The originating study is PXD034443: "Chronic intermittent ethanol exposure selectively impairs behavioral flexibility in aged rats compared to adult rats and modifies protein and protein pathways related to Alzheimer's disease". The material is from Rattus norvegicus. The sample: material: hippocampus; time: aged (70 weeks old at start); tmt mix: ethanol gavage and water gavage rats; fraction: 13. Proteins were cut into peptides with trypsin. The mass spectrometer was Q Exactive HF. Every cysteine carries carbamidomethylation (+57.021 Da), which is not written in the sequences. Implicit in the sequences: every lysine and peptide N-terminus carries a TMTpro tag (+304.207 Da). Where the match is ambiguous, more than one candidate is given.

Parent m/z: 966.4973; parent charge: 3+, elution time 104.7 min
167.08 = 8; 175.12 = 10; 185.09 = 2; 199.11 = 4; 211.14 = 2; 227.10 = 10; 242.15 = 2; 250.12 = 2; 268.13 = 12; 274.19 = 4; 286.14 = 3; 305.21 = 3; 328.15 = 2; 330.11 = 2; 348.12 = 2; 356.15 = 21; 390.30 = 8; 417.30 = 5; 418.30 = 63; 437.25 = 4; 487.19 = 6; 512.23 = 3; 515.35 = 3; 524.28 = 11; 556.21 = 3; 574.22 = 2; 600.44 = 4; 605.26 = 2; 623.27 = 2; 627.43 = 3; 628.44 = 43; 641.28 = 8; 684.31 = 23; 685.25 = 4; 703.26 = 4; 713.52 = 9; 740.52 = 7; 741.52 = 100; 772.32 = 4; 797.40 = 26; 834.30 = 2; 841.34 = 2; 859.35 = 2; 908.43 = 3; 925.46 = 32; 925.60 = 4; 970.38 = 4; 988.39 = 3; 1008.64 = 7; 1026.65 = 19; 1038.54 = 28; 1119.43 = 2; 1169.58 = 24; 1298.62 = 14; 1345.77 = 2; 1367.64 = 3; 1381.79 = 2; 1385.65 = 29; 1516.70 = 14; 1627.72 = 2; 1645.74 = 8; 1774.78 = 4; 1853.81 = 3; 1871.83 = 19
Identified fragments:
175.12 y1 +R
274.19 y2 +V
437.25 y3 +Y
524.28 y4 +S
684.31 y5 +C
797.40 y6 +L
925.46 y7 +Q
1038.54 y8 +L
1169.58 y9 +M
1298.62 y10 +E
1385.65 y11 +S
1516.70 y12 +M
1645.74 y13 +E
1774.78 y14 +E
1871.83 y15 +P
418.30 b1 +I
515.35 b2 +P
628.44 b3 +L
741.52 b4 +I
925.60 b6 +PS
1026.65 b7 +T
1381.79 b10 +PEE
908.43 y7-NH3
1367.64 y11-H2O
1627.72 y13-H2O
1853.81 y15-H2O
1008.64 b7-H2O
390.30 a1
600.44 a3
713.52 a4
167.08 PS-H2O internal
185.09 PS internal
199.11 TP internal
211.14 PL internal
227.10 PE internal
242.15 LQ internal
268.13 PST-H2O internal
286.14 PST internal
328.15 TPE internal
330.11 EMS-H2O internal
348.12 EMS internal
356.15 PEE internal
487.19 PEEM internal
512.23 PSTPE internal
574.22 PEEMS internal
641.28 PSTPEE internal
703.26 PEEMSE internal
305.21 cleaved tag
Potential peptides:
  IPLIPSTPEEMSEMLQLCSYVR [99%]
Molecular formula: C121[13C]7H210N28[15N]2O39S3
Precursor mass error: -0.3 ppm
Explained intensity: 93%
Bond coverage: 20 of 21
Protein's organism: Rattus norvegicus
Precursor neutral mass: 2896.470 Da
Order not fixed by the main ion series: P5-S6